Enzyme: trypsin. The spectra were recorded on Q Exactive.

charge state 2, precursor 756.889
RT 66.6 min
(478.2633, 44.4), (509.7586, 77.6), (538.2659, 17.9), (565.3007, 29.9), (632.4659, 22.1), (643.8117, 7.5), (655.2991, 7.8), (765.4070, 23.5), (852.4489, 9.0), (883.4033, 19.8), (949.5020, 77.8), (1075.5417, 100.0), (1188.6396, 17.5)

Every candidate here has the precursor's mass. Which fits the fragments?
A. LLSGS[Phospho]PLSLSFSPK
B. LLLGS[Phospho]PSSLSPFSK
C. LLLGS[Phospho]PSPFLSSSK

Select B (LLLGS[Phospho]PSSLSPFSK). b and y ions matched to peaks: 4 for A, 6 for B and 4 for C.

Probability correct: 0.99
Interpreted peaks:
* 478.2633 = y4
* 565.3007 = y5
* 765.4070 = y7
* 852.4489 = y8
* 949.5020 = y9
* 643.8117 = y12 2+
* 509.7586 = y10-H3PO4 2+
* 1075.5417 = y11-H3PO4
* 538.2659 = y11-H3PO4 2+
* 1188.6396 = y12-H3PO4